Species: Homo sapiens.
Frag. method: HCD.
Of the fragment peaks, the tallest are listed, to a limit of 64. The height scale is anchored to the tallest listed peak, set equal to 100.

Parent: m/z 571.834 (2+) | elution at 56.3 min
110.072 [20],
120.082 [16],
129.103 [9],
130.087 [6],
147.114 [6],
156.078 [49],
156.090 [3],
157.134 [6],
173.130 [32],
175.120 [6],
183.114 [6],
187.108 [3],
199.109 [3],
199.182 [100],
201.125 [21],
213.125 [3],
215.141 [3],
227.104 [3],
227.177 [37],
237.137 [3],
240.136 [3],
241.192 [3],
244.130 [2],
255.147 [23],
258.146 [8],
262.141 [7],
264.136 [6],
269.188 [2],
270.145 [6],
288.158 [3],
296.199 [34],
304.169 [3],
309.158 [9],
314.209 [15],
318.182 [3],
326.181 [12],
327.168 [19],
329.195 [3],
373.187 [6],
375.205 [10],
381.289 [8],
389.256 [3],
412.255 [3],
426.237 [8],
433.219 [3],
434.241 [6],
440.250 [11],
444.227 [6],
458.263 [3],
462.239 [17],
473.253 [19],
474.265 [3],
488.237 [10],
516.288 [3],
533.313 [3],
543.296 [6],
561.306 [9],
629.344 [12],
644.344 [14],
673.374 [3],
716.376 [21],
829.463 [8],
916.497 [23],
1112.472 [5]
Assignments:
110.072  H immonium
120.082  F immonium
156.078  y1+
173.130  LS-CO internal
183.114  LS-H2O internal
199.182  a2+
201.125  LS internal
227.177  b2+
237.137  y2-H2O+
240.136  LSG-H2O internal
244.130  SGV internal
255.147  y2+
258.146  LSG internal
270.145  SLS-H2O internal
288.158  SLS internal
296.199  b3-H2O+
304.169  GVF internal
314.209  b3+
318.182  VFA internal
326.181  y3+
375.205  GVFA internal
473.253  y4+
629.344  y6+
716.376  y7+
829.463  y8+
916.497  y9+
ID: LLSLSGVFAVH - 99%
Chemical formula: C54H87N13O14
Bond coverage: 8 of 10
Source protein: Pseudouridylate synthase TRUB1 (TRUB1, Q8WWH5)
Measured neutral mass: 1141.653 Da